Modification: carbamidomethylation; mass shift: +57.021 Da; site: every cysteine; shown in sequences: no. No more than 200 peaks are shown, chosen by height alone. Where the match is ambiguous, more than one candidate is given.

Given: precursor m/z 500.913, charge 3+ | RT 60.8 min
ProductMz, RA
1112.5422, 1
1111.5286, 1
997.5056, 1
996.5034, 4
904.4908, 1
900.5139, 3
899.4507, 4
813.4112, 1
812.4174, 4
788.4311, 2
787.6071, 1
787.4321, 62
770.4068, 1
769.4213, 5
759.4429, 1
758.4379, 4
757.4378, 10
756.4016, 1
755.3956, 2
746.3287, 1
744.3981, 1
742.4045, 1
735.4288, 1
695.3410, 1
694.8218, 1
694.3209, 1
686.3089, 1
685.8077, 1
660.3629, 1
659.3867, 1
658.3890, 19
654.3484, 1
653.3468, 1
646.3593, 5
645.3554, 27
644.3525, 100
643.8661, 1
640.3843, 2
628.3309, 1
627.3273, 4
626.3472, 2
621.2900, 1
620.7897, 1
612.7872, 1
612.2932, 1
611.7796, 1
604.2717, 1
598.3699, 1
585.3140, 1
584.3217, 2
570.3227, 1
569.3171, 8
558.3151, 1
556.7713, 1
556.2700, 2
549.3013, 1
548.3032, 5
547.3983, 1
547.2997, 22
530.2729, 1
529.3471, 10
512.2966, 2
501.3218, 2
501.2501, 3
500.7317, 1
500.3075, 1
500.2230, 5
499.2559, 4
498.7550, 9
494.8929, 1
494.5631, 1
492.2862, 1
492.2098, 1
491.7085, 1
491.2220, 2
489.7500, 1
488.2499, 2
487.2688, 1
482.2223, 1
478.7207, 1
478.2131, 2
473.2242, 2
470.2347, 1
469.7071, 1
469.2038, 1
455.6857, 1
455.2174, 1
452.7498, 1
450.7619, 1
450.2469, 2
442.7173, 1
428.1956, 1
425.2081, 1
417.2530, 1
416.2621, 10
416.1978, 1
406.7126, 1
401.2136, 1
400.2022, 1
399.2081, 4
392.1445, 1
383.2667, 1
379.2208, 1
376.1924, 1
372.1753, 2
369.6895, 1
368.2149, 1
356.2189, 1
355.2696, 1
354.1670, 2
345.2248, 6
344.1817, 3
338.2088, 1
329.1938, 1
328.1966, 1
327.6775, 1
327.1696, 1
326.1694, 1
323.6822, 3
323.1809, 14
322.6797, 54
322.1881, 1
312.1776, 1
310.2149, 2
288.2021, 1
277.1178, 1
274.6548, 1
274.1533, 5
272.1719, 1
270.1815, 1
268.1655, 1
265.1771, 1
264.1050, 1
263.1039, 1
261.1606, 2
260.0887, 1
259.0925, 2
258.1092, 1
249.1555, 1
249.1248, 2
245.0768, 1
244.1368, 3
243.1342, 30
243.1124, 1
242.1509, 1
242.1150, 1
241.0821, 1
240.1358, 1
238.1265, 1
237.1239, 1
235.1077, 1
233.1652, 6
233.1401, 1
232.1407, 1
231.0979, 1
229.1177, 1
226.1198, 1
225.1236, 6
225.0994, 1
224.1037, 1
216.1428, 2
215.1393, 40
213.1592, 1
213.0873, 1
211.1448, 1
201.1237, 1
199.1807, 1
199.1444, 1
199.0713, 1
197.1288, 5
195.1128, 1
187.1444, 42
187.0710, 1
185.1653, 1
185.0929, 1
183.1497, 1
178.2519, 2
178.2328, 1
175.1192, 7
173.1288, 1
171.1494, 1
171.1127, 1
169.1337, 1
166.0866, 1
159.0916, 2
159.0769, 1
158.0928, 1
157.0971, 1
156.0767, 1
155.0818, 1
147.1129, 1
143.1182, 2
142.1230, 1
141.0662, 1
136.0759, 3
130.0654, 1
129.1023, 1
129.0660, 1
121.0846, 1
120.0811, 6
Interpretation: IFEDPSGWGISHR (fairly confident)
Elemental formula: C68H97N19O20
Monoisotopic mass: 1499.7157 Da
Explained intensity: 11%
Cleavages seen: 12 of 12
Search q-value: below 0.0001
Measured neutral mass: 1499.717 Da
Fragment ions: Imm-F at 120.0811; Imm-F iso1 at 121.0846; y1-NH3 at 158.0928; Imm-W at 159.0916; y1 at 175.1192; a2 at 233.1652; b2 at 261.1606; y2 at 312.1776; y6-NH3^2 at 369.6895; y3 at 399.2081; y7^2 at 406.7126; y9-H2O^2 at 489.7500; y9^2 at 498.7550; y9^2 iso1 at 499.2559; y4 at 512.2966; y10^2 at 556.2700; y10^2 iso1 at 556.7713; y5 at 569.3171; y5 iso1 at 570.3227; y11-H2O^2 at 611.7796; y11^2 at 620.7897; y11^2 iso1 at 621.2900; y12-NH3^2 at 685.8077; y12-NH3^2 iso1 at 686.3089; y12^2 at 694.3209; y12^2 iso1 at 694.8218; y6 at 755.3956; y6 iso1 at 756.4016; y7 at 812.4174; y8 at 899.4507; y9 at 996.5034; y9 iso1 at 997.5056; y10 at 1111.5286
Probable co-eluting peptide: TLEELAGIR, 2+, precursor 501.29. Ions: b2 at 215.1393; y2 at 288.2021; b3 at 344.1817; y3 at 345.2248; y4 at 416.2621; b4 at 473.2242; y5 at 529.3471; y6 at 658.3890; y7 at 787.4321; y8 at 900.5139

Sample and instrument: This sample is of Moorella thermoacetica ATCC 39073 origin. Experimental condition: strain: ATCC 39073. The protease here was trypsin. Instrument used: Orbitrap Fusion Lumos. Fragmentation used: HCD.